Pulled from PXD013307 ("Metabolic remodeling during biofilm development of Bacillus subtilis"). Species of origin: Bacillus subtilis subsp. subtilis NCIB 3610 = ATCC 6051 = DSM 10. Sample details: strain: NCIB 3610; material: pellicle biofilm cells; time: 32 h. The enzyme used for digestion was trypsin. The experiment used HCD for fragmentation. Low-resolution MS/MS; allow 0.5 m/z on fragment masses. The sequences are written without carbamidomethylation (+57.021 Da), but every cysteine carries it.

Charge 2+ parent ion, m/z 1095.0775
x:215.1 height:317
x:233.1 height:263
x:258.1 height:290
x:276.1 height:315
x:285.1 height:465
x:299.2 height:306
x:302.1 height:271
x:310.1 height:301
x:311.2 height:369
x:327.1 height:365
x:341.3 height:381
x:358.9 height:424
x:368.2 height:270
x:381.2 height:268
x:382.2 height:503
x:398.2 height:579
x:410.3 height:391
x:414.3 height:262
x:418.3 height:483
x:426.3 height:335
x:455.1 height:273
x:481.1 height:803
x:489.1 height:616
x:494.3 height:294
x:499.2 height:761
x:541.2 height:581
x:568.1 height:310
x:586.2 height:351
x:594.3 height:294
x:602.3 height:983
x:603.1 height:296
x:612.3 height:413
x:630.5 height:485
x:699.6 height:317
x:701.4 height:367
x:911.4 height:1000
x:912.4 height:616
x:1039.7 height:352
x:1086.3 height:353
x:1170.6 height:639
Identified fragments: {"276.1": "y2", "418.3": "y4", "489.1": "y5", "602.3": "y6", "701.4": "y7", "911.4": "y9", "1039.7": "y10", "1170.6": "y11", "586.2": "y11++", "630.5": "b7", "258.1": "y2-H2O", "285.1": "b4-H2O", "398.2": "b5-H2O", "499.2": "b6-H2O", "612.3": "b7-H2O", "1086.3": "p-H2O++", "603.1": "y6 isotope", "912.4": "y9 isotope"}
Possible identities:
1. ASGSLTISGSSAMQPLVLAAAEK (prob. 90%)
Modified residues: none | Molecular formula: C93H161N25O33S | Calculated monoisotopic mass: 2188.1409 Da | Error: -0.2 ppm | Bonds covered: 9 of 22 | Source protein: Phosphate-binding protein PstS (pstS, P46338) | Observed mass: 2188.140 Da